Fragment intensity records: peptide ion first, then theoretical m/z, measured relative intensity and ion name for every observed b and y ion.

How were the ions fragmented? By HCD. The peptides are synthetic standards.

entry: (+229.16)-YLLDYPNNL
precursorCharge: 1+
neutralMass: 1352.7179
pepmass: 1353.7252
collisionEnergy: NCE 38
Mz: [393.234, 457.241, 506.318, 619.402, 734.429, 897.492]
y: [58.01, 4.00, 40.99, 17.00, 100.00, 5.00]
ion: ["b1", "y4", "b2", "b3", "b4", "b5"]

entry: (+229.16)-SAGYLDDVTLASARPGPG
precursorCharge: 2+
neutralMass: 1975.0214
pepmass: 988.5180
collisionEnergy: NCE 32
Mz: [173.092, 230.114, 317.202, 327.166, 388.239, 445.261, 483.267, 554.305, 608.324, 641.337, 712.374, 721.408, 766.391, 825.438, 836.435, 902.476, 926.505, 951.002, 951.462, 1025.574, 1050.531, 1140.601, 1151.578, 1255.628, 1264.662, 1335.699, 1368.712, 1493.769, 1531.775, 1588.797, 1659.834]
y: [23.00, 8.00, 40.99, 49.00, 35.01, 31.01, 6.00, 8.00, 43.99, 18.01, 23.00, 25.00, 4.00, 100.00, 81.98, 10.00, 31.01, 10.00, 85.99, 83.01, 21.00, 70.02, 14.00, 32.01, 12.00, 16.00, 26.00, 4.00, 7.00, 17.00, 14.00]
ion: ["y2", "y3", "b1", "y4", "b2", "b3", "y5", "y6", "b4", "y7", "y8", "b5", "y15++", "b14++", "b6", "b16++", "y10", "b17++", "b7", "y11", "b8", "y12", "b9", "y13", "b10", "b11", "y14", "b13", "y15", "y16", "y17"]

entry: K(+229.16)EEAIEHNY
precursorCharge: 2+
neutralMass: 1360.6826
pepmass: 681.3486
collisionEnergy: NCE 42
Mz: [182.081, 296.124, 344.197, 433.183, 487.308, 533.790, 590.812, 616.350, 687.387, 800.472, 929.514]
y: [2.00, 3.00, 2.00, 7.00, 24.00, 4.00, 1.00, 60.01, 100.00, 38.99, 46.00]
ion: ["y1", "y2", "b4++", "y3", "b2", "b7++", "b8++", "b3", "b4", "b5", "b6"]

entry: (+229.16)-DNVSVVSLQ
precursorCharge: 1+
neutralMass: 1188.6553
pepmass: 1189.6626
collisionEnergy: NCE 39
Mz: [147.076, 260.160, 345.197, 459.240, 558.308, 645.341, 744.409, 843.477, 930.509]
y: [5.00, 2.00, 37.01, 62.01, 45.00, 100.00, 37.99, 17.00, 9.00]
ion: ["y1", "y2", "b1", "b2", "b3", "b4", "b5", "b6", "b7"]

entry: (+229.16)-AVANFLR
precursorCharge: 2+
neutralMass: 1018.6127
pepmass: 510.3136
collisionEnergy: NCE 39
Mz: [175.119, 288.203, 301.207, 400.276, 435.271, 471.313, 549.314, 585.356, 620.352, 719.420, 732.424, 845.508]
y: [89.01, 6.00, 27.00, 29.00, 4.00, 32.01, 4.00, 100.00, 12.00, 16.00, 48.00, 12.00]
ion: ["y1", "y2", "b1", "b2", "y3", "b3", "y4", "b4", "y5", "y6", "b5", "b6"]

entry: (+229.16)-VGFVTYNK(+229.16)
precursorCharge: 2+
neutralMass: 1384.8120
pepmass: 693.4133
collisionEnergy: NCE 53
Mz: [329.239, 376.276, 386.260, 490.319, 533.328, 632.397, 653.382, 733.445, 754.430]
y: [64.99, 17.00, 100.00, 9.00, 41.99, 8.00, 3.00, 2.00, 1.00]
ion: ["b1", "y1", "b2", "y2", "b3", "b4", "y3", "b5", "y4"]